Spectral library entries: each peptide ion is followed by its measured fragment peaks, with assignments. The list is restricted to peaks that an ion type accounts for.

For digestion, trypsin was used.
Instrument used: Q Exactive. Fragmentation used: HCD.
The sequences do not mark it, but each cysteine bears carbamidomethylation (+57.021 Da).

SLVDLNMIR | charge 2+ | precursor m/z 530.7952
86.097 58 imm. L/I
87.056 5 imm. N
158.093 2 y1-NH3
173.128 100 a2
175.119 17 y1
185.164 4 int. LV-CO
187.107 3 int. VD-CO
201.123 38 b2
213.160 1 int. LV
215.102 4 int. VD
228.133 3 int. LN
271.177 1 y2-NH3
288.202 4 y2
300.192 3 b3
328.187 2 int. LVD
343.161 2 int. DLN
359.176 1 int. LNM
419.244 4 y3
516.264 1 y4-NH3
533.285 10 y4
646.369 18 y5
761.396 28 y6
860.464 20 y7
Estimated confidence: very high

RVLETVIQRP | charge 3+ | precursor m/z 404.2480
84.045 7 imm. E-H2O
86.097 100 imm. L/I
101.071 2 imm. Q
102.055 8 imm. E
112.087 3 imm. R-NH3
116.071 6 y1
120.081 17 b2-NH3^2
173.128 9 int. TV-CO
201.123 6 int. TV
242.149 3 int. IQ
256.176 6 b2
272.171 8 y2
285.167 6 int. QR
369.261 13 b3
382.219 4 y3-H2O
383.203 5 y3-NH3
398.251 4 int. IQR
400.230 43 y3
470.310 5 a4
498.305 23 b4
513.317 63 y4
571.359 7 a5
581.341 20 b5-H2O
599.351 28 b5
612.385 9 y5
670.425 11 a6
698.420 14 b6
Estimated confidence: very high